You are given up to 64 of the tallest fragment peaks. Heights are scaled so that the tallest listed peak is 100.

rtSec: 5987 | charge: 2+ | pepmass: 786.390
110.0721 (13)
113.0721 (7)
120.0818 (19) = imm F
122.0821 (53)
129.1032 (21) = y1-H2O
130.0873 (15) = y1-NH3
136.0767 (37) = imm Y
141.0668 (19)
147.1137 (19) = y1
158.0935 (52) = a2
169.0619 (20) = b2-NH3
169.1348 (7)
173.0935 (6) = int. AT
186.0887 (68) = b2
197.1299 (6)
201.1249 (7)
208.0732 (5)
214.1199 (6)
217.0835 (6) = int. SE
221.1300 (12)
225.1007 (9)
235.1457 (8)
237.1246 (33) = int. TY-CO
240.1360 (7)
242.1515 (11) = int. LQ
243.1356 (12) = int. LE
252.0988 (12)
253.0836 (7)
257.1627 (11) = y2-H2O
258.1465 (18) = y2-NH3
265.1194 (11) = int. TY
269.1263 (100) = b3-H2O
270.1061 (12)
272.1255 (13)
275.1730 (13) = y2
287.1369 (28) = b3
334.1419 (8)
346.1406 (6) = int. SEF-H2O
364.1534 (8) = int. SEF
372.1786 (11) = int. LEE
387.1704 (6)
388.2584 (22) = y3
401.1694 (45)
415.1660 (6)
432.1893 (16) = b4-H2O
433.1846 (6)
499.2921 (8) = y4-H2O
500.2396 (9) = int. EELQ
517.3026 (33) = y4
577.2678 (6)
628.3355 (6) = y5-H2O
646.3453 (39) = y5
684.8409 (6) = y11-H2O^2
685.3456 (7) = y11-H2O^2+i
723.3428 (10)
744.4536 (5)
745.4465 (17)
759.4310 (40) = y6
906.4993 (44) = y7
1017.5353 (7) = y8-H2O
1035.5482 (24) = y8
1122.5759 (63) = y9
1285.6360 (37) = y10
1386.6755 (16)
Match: NATYSEFLEELQK 99%
Modified residues: none; Molecular formula: C70H106N16O25; Cleavages seen: 11 of 12

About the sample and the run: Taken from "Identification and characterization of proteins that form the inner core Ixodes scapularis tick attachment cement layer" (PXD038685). Species in the dataset: Ixodes scapularis and Oryctolagus cuniculus. Conditions of this sample: extract: urea protein extract, trypsin digest. Proteins were proteolysed with trypsin. These spectra were measured on Q Exactive HF.